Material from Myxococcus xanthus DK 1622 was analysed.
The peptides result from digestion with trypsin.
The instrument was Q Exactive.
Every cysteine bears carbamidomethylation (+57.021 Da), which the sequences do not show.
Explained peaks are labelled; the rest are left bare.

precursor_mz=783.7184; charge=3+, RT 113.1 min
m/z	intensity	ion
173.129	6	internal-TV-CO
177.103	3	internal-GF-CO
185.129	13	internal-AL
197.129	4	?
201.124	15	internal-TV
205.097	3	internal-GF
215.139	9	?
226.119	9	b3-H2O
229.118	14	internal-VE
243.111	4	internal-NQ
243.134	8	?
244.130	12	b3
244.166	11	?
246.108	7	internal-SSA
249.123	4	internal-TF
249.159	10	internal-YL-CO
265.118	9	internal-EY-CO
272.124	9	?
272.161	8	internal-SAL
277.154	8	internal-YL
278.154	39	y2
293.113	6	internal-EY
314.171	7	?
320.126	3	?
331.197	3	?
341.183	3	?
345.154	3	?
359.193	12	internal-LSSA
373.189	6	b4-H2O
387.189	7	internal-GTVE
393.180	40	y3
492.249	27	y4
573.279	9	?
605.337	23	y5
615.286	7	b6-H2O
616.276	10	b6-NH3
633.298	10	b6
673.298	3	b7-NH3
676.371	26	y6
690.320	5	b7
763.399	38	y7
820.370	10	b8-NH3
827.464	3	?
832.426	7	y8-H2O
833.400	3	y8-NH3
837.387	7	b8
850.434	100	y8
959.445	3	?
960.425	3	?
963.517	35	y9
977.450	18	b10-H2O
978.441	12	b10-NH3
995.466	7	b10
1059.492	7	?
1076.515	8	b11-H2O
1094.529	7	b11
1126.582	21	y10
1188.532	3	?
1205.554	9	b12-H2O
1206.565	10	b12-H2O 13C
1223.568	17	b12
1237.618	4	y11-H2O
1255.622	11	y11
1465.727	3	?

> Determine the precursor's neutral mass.
A neutral mass of 2348.133 Da follows from (m/z − 1.00728) × 3.

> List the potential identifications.
AATFNQGFGTVEYLSSALVDMK (high, 99%)

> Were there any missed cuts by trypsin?
None present.

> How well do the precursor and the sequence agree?
The theoretical m/z is 783.7192, which gives an error of -1.1 ppm.

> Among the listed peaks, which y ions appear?
y2, y3, y4, y5, y6, y7, y8, y9, y10 and y11.

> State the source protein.
Peptidyl-dipeptidase Dcp (dcp, Q1DA16), residues 584 to 605.